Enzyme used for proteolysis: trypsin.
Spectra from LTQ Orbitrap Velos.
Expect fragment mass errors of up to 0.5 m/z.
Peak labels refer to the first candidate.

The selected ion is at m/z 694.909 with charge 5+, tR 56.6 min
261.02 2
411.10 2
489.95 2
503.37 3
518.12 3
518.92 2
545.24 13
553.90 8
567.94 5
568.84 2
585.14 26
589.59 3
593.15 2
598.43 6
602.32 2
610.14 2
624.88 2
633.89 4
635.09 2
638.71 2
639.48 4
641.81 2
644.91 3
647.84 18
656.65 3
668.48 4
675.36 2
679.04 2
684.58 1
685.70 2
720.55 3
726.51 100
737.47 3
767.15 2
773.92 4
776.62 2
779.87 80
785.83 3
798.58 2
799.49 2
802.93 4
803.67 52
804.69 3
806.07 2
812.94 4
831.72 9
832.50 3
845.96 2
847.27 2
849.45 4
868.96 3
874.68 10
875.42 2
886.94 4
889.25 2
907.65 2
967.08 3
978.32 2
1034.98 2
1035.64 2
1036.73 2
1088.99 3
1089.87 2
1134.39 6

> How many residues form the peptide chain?
29 residues in total.

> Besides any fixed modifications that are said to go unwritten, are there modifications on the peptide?
Yes, specifically carbamidomethylation on C11, carbamidomethylation on C14, carbamidomethylation on C24 and carbamidomethylation on C27.

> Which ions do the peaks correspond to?
886.94 y15²⁺, 967.08 y16²⁺, 726.51 y18³⁺, 779.87 y19³⁺, 831.72 y21³⁺, 874.68 y22³⁺, 261.02 b2, 849.45 b7, 567.94 b10²⁺, 585.14 b5-H2O, 647.84 b11²⁺ or y11²⁺

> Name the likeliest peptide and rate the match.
{"FLADRFVEGVC(+57.02)PFC(+57.02)GYEEARGDQC(+57.02)DKC(+57.02)GK": "confident, 99%"}